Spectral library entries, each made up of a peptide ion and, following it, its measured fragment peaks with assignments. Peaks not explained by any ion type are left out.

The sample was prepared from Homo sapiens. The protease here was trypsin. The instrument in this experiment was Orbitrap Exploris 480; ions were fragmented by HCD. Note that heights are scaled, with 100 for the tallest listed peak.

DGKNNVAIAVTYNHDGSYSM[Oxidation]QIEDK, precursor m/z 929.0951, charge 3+
#1 mz=129.102 int=100 y1-H2O
#2 mz=130.086 int=10 y1-NH3
#3 mz=136.076 int=15 immonium Y
#4 mz=147.113 int=28 y1
#5 mz=186.124 int=17 internal-GK
#6 mz=229.093 int=16 internal-NN
#7 mz=256.166 int=12 internal-AIA
#8 mz=262.140 int=31 y2
#9 mz=272.161 int=6 internal-AVT
#10 mz=283.140 int=37 b3-H2O
#11 mz=285.156 int=10 internal-NVA
#12 mz=301.151 int=11 b3
#13 mz=328.162 int=12 internal-NNV
#14 mz=373.172 int=19 y3-H2O
#15 mz=391.183 int=19 y3
#16 mz=398.168 int=12 b4-NH3
#17 mz=399.199 int=12 internal-NNVA
#18 mz=415.193 int=22 b4
#19 mz=504.266 int=14 y4
#20 mz=512.211 int=18 b5-NH3
#21 mz=529.237 int=13 b5
#22 mz=600.311 int=10 a6
#23 mz=611.279 int=12 b6-NH3
#24 mz=628.304 int=28 b6
#25 mz=632.326 int=7 y5
#26 mz=681.306 int=9 y12-CH4SO++
#27 mz=699.344 int=16 b7
#28 mz=713.299 int=9 y12++
#29 mz=795.403 int=10 b8-NH3
#30 mz=812.424 int=13 b8
#31 mz=866.397 int=11 y7
#32 mz=907.765 int=17 precursor-CH4SO+++
#33 mz=923.423 int=22 precursor-NH3+++
#34 mz=987.431 int=28 y17++
#35 mz=1043.976 int=10 y18++
#36 mz=1047.495 int=16 y19-CH4SO++
#37 mz=1047.989 int=24 y19-CH4SO++ isotope
#38 mz=1079.494 int=39 y19++
#39 mz=1109.511 int=9 y10-CH4SO
#40 mz=1173.508 int=15 y10
#41 mz=1186.042 int=9 y21++
#42 mz=1224.535 int=12 y11-CH4SO
#43 mz=1243.064 int=13 y22++
#44 mz=1288.547 int=15 y11
#45 mz=1425.595 int=12 y12
#46 mz=1539.638 int=14 y13
#47 mz=1919.901 int=6 b18
How sure: near certain, 99%

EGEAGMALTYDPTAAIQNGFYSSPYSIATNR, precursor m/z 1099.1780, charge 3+
#1 mz=120.081 int=18 immonium F
#2 mz=136.076 int=20 immonium Y
#3 mz=175.120 int=10 y1
#4 mz=243.108 int=12 internal-QN
#5 mz=270.145 int=8 internal-PTA
#6 mz=316.115 int=8 b3
#7 mz=341.183 int=15 internal-PTAA
#8 mz=390.211 int=11 y3
#9 mz=426.163 int=26 b5-H2O
#10 mz=454.269 int=11 internal-PTAAI
#11 mz=461.247 int=59 y4
#12 mz=557.202 int=15 b6-H2O
#13 mz=574.331 int=10 y5
#14 mz=575.212 int=11 b6
#15 mz=628.237 int=24 b7-H2O
#16 mz=646.252 int=24 b7
#17 mz=661.364 int=30 y6
#18 mz=759.337 int=17 b8
#19 mz=844.394 int=9 y15-NH3++
#20 mz=860.388 int=11 b9
#21 mz=921.480 int=100 y8
#22 mz=1008.513 int=62 y9
#23 mz=1095.546 int=76 y10
#24 mz=1258.607 int=64 y11
#25 mz=1462.707 int=30 y13
#26 mz=1478.648 int=15 b15
#27 mz=1576.740 int=26 y14
#28 mz=1687.776 int=9 y15-NH3
#29 mz=1688.787 int=11 y15-NH3 isotope
#30 mz=1704.792 int=20 y15
How sure: near certain, 99%

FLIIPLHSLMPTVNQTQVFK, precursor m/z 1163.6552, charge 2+
#1 mz=120.081 int=13 immonium F
#2 mz=129.102 int=15 y1-H2O
#3 mz=147.113 int=7 y1
#4 mz=228.135 int=6 internal-QV
#5 mz=233.165 int=22 a2
#6 mz=261.160 int=100 b2
#7 mz=294.181 int=16 y2
#8 mz=338.184 int=5 internal-LHS
#9 mz=348.203 int=12 internal-PLH
#10 mz=374.244 int=77 b3
#11 mz=393.250 int=9 y3
#12 mz=412.220 int=5 internal-PTVN
#13 mz=435.236 int=7 internal-PLHS
#14 mz=459.334 int=7 a4
#15 mz=487.329 int=11 b4
#16 mz=521.307 int=5 y4
#17 mz=548.317 int=21 internal-PLHSL
#18 mz=584.382 int=9 b5
#19 mz=622.355 int=10 y5
#20 mz=679.359 int=29 internal-PLHSLM
#21 mz=750.413 int=7 y6
#22 mz=815.425 int=11 y14++
#23 mz=834.521 int=9 b7
#24 mz=864.461 int=19 y7
#25 mz=911.491 int=12 y16-H2O++
#26 mz=920.495 int=28 y16++
#27 mz=921.557 int=9 b8
#28 mz=977.037 int=12 y17++
#29 mz=1016.631 int=7 b9-H2O
#30 mz=1034.646 int=9 b9
#31 mz=1161.628 int=69 y10
#32 mz=1165.681 int=32 b10
#33 mz=1292.669 int=31 y11
#34 mz=1405.761 int=12 y12
#35 mz=1492.784 int=34 y13
#36 mz=1629.841 int=17 y14
#37 mz=1821.959 int=5 y16-H2O
#38 mz=1839.978 int=55 y16
How sure: near certain, 99%

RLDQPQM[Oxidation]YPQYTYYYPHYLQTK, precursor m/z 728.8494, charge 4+
#1 mz=129.102 int=8 y1-H2O
#2 mz=130.086 int=5 y1-NH3
#3 mz=136.076 int=100 immonium Y
#4 mz=147.113 int=9 y1
#5 mz=198.124 int=11 internal-QP-CO
#6 mz=226.118 int=60 internal-QP
#7 mz=235.119 int=9 internal-PH
#8 mz=237.124 int=8 internal-YT-CO
#9 mz=248.161 int=9 y2
#10 mz=265.119 int=7 internal-YT
#11 mz=305.669 int=10 b5++
#12 mz=369.699 int=15 b6++
#13 mz=385.219 int=23 b3
#14 mz=389.182 int=12 internal-YPQ
#15 mz=443.216 int=32 b7++
#16 mz=443.748 int=6 y7++
#17 mz=513.277 int=77 b4
#18 mz=524.748 int=8 b8++
#19 mz=536.216 int=4 internal-PQM[Oxidation]Y
#20 mz=622.302 int=13 y14+++
#21 mz=639.322 int=7 internal-PHYLQ
#22 mz=652.366 int=7 y5
#23 mz=738.389 int=25 b6
#24 mz=789.430 int=9 y6
#25 mz=816.358 int=7 internal-PQYTYY
#26 mz=821.426 int=8 b7-CH4SO
#27 mz=885.423 int=31 b7
#28 mz=886.485 int=52 y7
#29 mz=932.951 int=12 y14++
#30 mz=1020.496 int=9 a8
#31 mz=1048.491 int=11 b8
#32 mz=1049.541 int=17 y8
#33 mz=1212.606 int=18 y9
#34 mz=1375.670 int=9 y10
#35 mz=1476.722 int=12 y11
#36 mz=1639.781 int=9 y12
How sure: near certain, 99%